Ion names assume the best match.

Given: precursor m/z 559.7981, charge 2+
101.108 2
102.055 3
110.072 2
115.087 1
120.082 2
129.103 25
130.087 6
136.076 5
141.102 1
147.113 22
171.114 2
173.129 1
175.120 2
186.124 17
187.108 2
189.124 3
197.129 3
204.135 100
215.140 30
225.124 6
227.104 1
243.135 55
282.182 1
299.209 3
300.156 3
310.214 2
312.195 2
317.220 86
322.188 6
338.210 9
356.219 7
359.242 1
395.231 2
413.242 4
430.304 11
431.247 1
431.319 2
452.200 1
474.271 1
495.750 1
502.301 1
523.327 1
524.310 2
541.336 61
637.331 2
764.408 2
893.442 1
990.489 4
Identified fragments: nothing assigned
Candidates, best first: none found

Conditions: The sample was sourced from Saccharomyces cerevisiae. The protease here was trypsin. Fragmentation: HCD.